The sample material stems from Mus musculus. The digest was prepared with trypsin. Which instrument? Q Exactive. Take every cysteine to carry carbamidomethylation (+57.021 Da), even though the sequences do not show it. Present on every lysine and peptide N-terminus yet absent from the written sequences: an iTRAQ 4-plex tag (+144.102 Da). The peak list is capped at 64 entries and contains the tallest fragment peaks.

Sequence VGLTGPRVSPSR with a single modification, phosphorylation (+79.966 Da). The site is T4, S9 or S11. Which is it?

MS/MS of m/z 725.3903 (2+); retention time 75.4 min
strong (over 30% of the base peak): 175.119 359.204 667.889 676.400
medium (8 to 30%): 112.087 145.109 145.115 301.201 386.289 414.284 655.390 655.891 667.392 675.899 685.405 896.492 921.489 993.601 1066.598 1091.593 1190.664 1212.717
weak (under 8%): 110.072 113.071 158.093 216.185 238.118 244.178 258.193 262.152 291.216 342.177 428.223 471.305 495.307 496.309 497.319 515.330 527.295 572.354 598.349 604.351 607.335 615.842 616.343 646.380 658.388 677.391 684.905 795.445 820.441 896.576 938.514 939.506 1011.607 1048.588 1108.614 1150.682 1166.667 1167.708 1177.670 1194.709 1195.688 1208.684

S9, not S11, is consistent with y2 at 262.152 and y3 at 359.204. ion(s): b4 at 515.330 and b5 at 572.354 | fits: S9 | does not fit: T4. Position of the modification: S9. Written out: VGLTGPRVS(+79.97)PSR.

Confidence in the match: 99%
Fragment assignments: 676.400 (precursor-H3PO4^2), 175.119 (y1), 359.204 (y3), 145.109 (whole tag), 386.289 (a3), 993.601 (b9-H3PO4), 112.087 (R-NH3 immonium), 414.284 (b3), 301.201 (b2), 158.093 (y1-NH3), 497.319 (b4-H2O), 262.152 (y2), 244.178 (b1), 216.185 (a1), 515.330 (b4), 938.514 (y9-H3PO4), 428.223 (y4-H3PO4), 572.354 (b5), 342.177 (y3-NH3), 527.295 (y5-H3PO4)